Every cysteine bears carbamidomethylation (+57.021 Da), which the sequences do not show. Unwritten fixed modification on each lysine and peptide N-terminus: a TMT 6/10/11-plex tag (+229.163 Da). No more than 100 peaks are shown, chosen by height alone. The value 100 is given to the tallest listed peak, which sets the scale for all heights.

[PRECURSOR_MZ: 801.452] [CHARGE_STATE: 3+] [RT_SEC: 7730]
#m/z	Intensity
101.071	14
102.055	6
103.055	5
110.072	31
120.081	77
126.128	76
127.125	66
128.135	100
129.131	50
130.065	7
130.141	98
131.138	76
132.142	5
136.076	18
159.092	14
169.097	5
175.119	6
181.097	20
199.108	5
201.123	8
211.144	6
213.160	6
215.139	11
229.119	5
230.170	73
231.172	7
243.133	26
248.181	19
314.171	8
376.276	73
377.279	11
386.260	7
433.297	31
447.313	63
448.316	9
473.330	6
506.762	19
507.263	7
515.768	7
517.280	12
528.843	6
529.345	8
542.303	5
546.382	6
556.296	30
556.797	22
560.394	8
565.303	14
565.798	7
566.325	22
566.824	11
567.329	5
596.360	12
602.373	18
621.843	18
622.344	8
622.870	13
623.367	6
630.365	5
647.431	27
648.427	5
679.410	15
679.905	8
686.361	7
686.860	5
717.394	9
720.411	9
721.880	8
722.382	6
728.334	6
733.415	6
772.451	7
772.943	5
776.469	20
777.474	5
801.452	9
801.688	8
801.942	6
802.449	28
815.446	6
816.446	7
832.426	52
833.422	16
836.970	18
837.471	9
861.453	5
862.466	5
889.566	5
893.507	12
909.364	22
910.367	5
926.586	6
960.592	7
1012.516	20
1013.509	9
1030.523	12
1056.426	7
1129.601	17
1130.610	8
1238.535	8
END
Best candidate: ATDLSDPTVLEAALESLAK, near certain, 99%
Modified residues: only the fixed ones
Chemical formula: C100[13C]8H182N22[15N]2O36
Explained intensity: 55%
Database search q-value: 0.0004
Species: Canis lupus
Peak labels: reporter ion at 128.135 | reporter ion at 130.141 | reporter ion at 126.128 | reporter ion at 131.138 | intact tag at 230.170 | y1 at 376.276 | reporter ion at 127.125 | y2 at 447.313 | b6 at 832.426 | reporter ion at 129.131 | y4 at 647.431 | b8-H2O at 1012.516 | y5 at 776.469 | a4 at 602.373 | b9 at 1129.601 | b6 isotope at 833.422 | b3 at 517.280 | b8 at 1030.523 | y1 isotope at 377.279 | parent³⁺ at 801.452 | b5 at 717.394 | y2 isotope at 448.316 | b9 isotope at 1130.610 | internal LEA at 314.171 | y3 at 560.394 | intact tag isotope at 231.172 | y7 at 960.592 | Imm-E at 102.055 | y5 isotope at 777.474 | y6 at 889.566 | b4 at 630.365 | reporter ion isotope at 132.142

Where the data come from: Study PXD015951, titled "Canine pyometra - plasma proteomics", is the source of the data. The sample originates from Canis lupus familiaris. Sample conditions: material: blood plasma. The protease here was trypsin. Acquisition instrument: Q Exactive Plus.